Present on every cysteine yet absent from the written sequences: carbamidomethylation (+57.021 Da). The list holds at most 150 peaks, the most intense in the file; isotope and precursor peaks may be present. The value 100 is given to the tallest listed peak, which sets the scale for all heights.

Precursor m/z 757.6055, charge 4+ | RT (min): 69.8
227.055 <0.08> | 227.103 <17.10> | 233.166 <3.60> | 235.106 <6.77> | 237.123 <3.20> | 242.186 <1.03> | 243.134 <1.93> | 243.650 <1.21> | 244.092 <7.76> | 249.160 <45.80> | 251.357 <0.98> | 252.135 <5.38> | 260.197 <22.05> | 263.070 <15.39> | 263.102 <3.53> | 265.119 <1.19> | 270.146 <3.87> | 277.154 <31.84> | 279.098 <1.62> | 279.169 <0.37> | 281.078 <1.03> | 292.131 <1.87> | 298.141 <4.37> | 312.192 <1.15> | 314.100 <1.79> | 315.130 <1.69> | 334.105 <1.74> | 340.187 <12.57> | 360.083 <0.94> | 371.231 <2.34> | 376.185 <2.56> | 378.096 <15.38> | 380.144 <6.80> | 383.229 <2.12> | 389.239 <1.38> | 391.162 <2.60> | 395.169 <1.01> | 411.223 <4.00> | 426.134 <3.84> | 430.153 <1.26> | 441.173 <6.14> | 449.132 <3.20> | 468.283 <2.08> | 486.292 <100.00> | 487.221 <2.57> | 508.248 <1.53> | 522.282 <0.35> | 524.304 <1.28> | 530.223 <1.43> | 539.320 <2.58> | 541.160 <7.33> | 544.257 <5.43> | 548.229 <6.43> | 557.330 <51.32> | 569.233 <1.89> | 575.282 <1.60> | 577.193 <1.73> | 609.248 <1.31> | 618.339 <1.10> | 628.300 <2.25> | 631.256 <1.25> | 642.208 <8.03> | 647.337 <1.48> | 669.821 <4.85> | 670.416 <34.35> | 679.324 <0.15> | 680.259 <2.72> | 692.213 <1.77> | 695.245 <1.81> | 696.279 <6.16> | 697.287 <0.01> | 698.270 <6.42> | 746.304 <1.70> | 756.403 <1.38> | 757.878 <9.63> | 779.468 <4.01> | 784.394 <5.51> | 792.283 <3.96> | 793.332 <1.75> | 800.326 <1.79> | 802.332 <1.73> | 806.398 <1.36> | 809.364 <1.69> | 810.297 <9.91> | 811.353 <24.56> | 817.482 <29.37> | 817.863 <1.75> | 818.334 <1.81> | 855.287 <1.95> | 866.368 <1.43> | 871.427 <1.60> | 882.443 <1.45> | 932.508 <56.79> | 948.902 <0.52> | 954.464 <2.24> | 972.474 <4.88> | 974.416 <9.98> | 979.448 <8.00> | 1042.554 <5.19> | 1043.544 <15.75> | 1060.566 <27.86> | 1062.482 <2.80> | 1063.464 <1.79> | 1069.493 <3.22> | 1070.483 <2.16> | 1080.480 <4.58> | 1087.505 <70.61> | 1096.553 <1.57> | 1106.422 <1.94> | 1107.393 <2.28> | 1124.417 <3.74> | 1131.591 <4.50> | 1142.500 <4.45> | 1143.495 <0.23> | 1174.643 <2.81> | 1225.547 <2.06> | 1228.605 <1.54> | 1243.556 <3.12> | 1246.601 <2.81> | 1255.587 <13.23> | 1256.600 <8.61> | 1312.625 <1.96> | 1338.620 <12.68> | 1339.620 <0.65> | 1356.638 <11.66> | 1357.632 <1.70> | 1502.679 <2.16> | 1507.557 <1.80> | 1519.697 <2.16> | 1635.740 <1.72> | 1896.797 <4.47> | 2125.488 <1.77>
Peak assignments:
m/z 486.292: y_4
m/z 1087.505: b_9
m/z 932.508: y_8
m/z 557.330: y_5
m/z 249.160: a_2
m/z 670.416: y_6
m/z 277.154: b_2
m/z 817.482: y_7
m/z 1060.566: y_9
m/z 260.197: y_2
m/z 227.103: PE internal
m/z 1043.544: y_9-NH3
m/z 263.070: DM[Oxidation] internal
m/z 378.096: DM[Oxidation]D internal
m/z 1255.587: b_11
m/z 1338.620: b_12-H2O
m/z 340.187: PEI internal
m/z 1356.638: b_12
m/z 1256.600: b_11 13C
m/z 244.092: QD internal
m/z 541.160: YDM[Oxidation]D internal
m/z 380.144: TYD internal
m/z 235.106: DF-CO internal
m/z 441.173: HSTD internal
m/z 784.394: b_6
m/z 544.257: b_9 2+
m/z 252.135: PAT-H2O internal
m/z 1042.554: y_9-H2O
m/z 972.474: b_8
m/z 669.821: b_12-H2O 2+
m/z 1131.591: y_10
m/z 1896.797: b_16
m/z 298.141: APE internal
m/z 411.223: LAPE internal
m/z 270.146: PAT internal
m/z 426.134: YDM[Oxidation] internal
m/z 263.102: DF internal
m/z 1069.493: b_9-H2O
m/z 237.123: TY-CO internal
m/z 449.132: DM[Oxidation]DA internal
m/z 391.162: QDF internal
m/z 539.320: y_5-H2O
m/z 376.185: DFL internal
m/z 371.231: y_3-H2O
m/z 628.300: b_11 2+
m/z 954.464: b_8-H2O
m/z 1502.679: b_13-NH3
m/z 1519.697: b_13
m/z 1070.483: b_9-NH3
m/z 468.283: y_4-H2O
m/z 243.134: IE internal
m/z 817.863: b_14 2+
m/z 334.105: M[Oxidation]DA internal
m/z 1357.632: b_12 13C
m/z 809.364: b_14-NH3 2+
m/z 315.130: DAQ internal
m/z 279.098: YD internal
m/z 871.427: b_7
m/z 1228.605: y_11-H2O
m/z 508.248: IEQH internal
m/z 647.337: b_5
m/z 756.403: a_6
m/z 389.239: y_3
m/z 430.153: DAQD internal
m/z 243.650: y_4 2+
m/z 265.119: TY internal
m/z 242.186: y_2-H2O
m/z 395.169: EQH internal
m/z 1339.620: b_12-H2O 13C
m/z 948.902: b_16 2+
m/z 279.169: y_5 2+
m/z 522.282: y_9-NH3 2+
Top candidate: LYIEQHSTDPATYDM[Oxidation]DAQDFLAPEIK, probability 99%
Modifications: oxidation on M15
Theoretical neutral mass: 3026.3855 Da
Intensity explained: 80%
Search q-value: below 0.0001
From protein: Phosphoglucomutase (SMACR_04221, A0A8S8ZTC5)
Residues: 508-533
Protein's organism: Sordaria macrospora
Measured neutral mass: 3026.393 Da
Order not shown by the fragments: L1-Y2, I3-Q5, P10-A11, M15-D16, I25-K26

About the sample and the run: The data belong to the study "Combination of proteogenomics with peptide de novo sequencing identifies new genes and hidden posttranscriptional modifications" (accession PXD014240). The sample was obtained from Sordaria macrospora. Sample conditions: strain: R19027 (wild type); genotype: wild type; genome: PRJNA391581; material: mycelium; time: 7 days; medium: BMM liquid medium; method: trypsin digestion, pH 8. Cleaved with trypsin.